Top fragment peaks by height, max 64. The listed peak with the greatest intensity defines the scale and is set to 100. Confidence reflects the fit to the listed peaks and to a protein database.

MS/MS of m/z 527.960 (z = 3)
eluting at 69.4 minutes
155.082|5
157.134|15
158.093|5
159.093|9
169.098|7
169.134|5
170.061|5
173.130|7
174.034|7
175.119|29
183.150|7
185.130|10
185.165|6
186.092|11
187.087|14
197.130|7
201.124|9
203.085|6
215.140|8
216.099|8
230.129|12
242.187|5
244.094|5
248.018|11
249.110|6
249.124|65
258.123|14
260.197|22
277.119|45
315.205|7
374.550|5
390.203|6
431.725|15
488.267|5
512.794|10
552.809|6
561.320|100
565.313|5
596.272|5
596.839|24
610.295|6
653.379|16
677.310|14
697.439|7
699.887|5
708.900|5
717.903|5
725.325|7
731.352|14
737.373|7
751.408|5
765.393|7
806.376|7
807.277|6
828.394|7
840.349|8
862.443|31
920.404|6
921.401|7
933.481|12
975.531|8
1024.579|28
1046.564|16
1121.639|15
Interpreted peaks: 260.20: y2, 1024.58: y9, 512.79: y9++, 1121.64: y10, 561.32: y10++, 596.84: y11++, 653.38: y12++, 717.90: y13++, 277.12: b2, 390.20: b3, 242.19: y2-H2O, 552.81: y10-NH3++, 708.90: y13-H2O++, 249.12: a2, 157.13: internal-LA-CO, 169.10: internal-AP, 169.13: internal-VP-CO, 185.13: internal-LA, 197.13: internal-VP, 565.31: internal-PPDRV
Peptide: FELAPPDRVPAEIK
P(correct): 0.90
Alternative assignments: none found
Modifications: none
Monoisotopic mass: 1580.8562 Da
Intensity explained: 50%
Backbone bonds with an ion: 6 of 13
From protein: Cytochrome f (petA, P23577)
Position in protein: 112-125
Precursor neutral mass: 1580.858 Da
Residues whose order the peaks leave open: P6-E12, I13-K14

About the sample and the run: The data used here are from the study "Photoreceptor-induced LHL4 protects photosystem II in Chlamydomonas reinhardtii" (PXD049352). Sample: Chlamydomonas reinhardtii. The protease used was trypsin. The peptides were measured on Orbitrap Exploris 480.